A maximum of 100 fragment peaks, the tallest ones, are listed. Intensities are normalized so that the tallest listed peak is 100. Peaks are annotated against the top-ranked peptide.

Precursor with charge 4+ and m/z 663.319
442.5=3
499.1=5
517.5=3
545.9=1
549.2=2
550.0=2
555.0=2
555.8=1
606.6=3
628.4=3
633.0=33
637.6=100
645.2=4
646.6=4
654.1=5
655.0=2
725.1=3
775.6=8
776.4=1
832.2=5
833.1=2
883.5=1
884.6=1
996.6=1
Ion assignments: 442.5 is b7++; 606.6 is b10++
Suggested sequence: YIHLNELLTND[Carbamidomethyl]ESAFENLMGNR
Probability correct: 10%
Also possible: YIHLNELLTNDE[Carbamidomethyl]SAFENLMGNR - 10%; YIHLNELLTNDESAFE[Carbamidomethyl]NLMGNR - 10%; YIHLNELLTNDESAFENLM[Carbamidomethyl]GNR - 5%

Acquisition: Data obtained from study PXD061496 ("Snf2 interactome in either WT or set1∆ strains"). The sample originates from Saccharomyces cerevisiae. Conditions of this sample: material: Snf2-GFP affinity purification; extract: GFP nanobody pull-down, in-gel trypsin digest. Protease used: trypsin. The mass spectrometer used for acquisition was Orbitrap Fusion. Expect fragment mass errors of up to 0.5 m/z.